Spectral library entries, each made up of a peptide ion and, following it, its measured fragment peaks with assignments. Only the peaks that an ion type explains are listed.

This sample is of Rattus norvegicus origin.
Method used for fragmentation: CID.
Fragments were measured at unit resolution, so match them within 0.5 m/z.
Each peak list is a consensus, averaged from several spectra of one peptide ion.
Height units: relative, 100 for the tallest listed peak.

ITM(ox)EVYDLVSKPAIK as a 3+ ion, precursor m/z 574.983
428.30 15 y4
503.80 12 y13(3+)
537.60 26 y14(3+)
540.70 9 b9(2+)
567.40 13 y10(2+)
617.00 12 y11(2+)
643.50 8 y6
644.50 3 y6+i
681.50 30 y12(2+)
754.90 100 y13(2+)
805.60 52 y14(2+)
981.50 3 b8
Assignment confidence: 0.99

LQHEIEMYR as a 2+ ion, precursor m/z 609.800
225.20 2 b2-NH3
242.20 3 b2
338.30 2 y2
361.30 3 b3-H2O
379.30 5 b3
469.30 6 y3
470.40 2 y3+i
489.50 100 y7(2+)
508.30 5 b4
509.30 2 b4+i
553.40 2 y8(2+)
598.40 10 y4
600.60 17 parent-H2O(2+)
711.40 15 y5
712.40 5 y5+i
750.40 3 b6
840.40 15 y6
841.50 6 y6+i
881.50 2 b7
977.40 30 y7
978.50 12 y7+i
1044.40 2 b8
Assignment confidence: 0.99

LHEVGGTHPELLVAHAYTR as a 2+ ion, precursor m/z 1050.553
380.40 6 b3
510.40 7 y4
647.50 13 y5
648.50 5 y5+i
676.40 6 b7-H2O
694.40 8 b7
718.40 25 y6
719.50 9 y6+i
803.50 8 a8
813.40 19 b8-H2O
814.50 8 b8-H2O+i
817.50 15 y7
818.50 5 y7+i
831.50 34 b8
832.50 12 b8+i
861.30 21 y16(2+)
925.80 25 y17(2+)
930.60 12 y8
994.20 12 y18(2+)
1170.60 6 b11
1269.70 100 y11
1270.70 55 y11+i
1283.60 9 b12
1284.60 5 b12+i
1382.70 14 b13
1383.70 10 b13+i
1406.70 24 y12
1407.70 16 y12+i
1453.80 9 b14
1454.70 7 b14+i
1564.80 7 y14
1565.80 5 y14+i
1590.70 6 b15
1621.80 15 y15
1622.80 11 y15+i
1720.80 5 y16
Assignment confidence: 0.99

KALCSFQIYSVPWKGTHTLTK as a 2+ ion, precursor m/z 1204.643
757.50 11 y7
778.40 5 b7
885.40 6 y8
891.50 13 b8
892.50 4 b8+i
1054.60 13 b9
1055.50 4 b9+i
1081.30 19 b19(2+)
1105.10 5 y19(2+)
1124.50 3 b10-NH3
1131.50 27 b20(2+) or y20-H2O(2+)
1140.70 17 y20(2+)
1150.50 24 y10-H2O
1151.70 12 y10-H2O+i
1168.60 100 y10
1169.60 41 y10+i
1222.60 7 b11-H2O
1240.50 40 b11
1241.50 19 b11+i
1267.60 7 y11
1268.70 4 y11+i
1336.60 4 y12-H2O
1354.60 17 y12
1355.60 7 y12+i
1499.70 5 y13-H2O
1517.70 20 y13
1518.70 12 y13+i
1523.70 3 b13
1809.80 3 b16
1947.00 3 b17
1948.00 3 b17+i
Assignment confidence: 0.99

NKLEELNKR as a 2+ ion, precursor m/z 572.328
175.20 6 y1
225.20 6 b2-H2O
226.10 13 b2-NH3
243.20 13 b2
338.30 15 b3-H2O
356.30 20 b3
357.30 3 b3+i
417.30 8 y3
451.50 8 y7(2+)
467.30 6 b4-H2O
485.30 9 b4
515.50 20 y8(2+)
530.40 22 y4
531.40 4 y4+i
659.40 34 y5
660.50 8 y5+i
770.40 6 y6-H2O
788.40 95 y6
789.50 28 y6+i
901.50 100 y7
902.50 35 y7+i
969.50 14 b8
970.50 6 b8+i
Assignment confidence: 0.99

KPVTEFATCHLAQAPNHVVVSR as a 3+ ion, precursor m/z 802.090
454.50 7 y8(2+)
460.40 11 y4
490.00 8 y9(2+)
558.00 12 b10(2+)
559.40 8 y5
589.60 8 y11(2+)
614.50 18 b11(2+)
646.10 10 y12(2+)
650.10 24 b12(2+)
694.30 8 y19(3+)
696.50 9 y6
714.10 34 b13(2+)
727.30 11 y20(3+)
749.60 67 b14(2+)
759.70 80 y21(3+)
852.20 11 y16(2+)
907.50 100 y8
908.50 36 y8+i
925.70 23 y17(2+)
972.90 7 b18(2+)
977.40 8 b9
978.50 34 y9
979.50 16 y9+i
990.20 10 y18(2+)
1022.80 9 b19(2+)
1040.80 55 y19(2+)
1072.30 10 b20(2+)
1088.60 11 y10-H2O
1089.90 24 y20(2+)
1106.60 25 y10
1107.60 11 y10+i
1138.80 32 y21(2+)
1177.60 24 y11
1178.60 12 y11+i
Assignment confidence: 0.99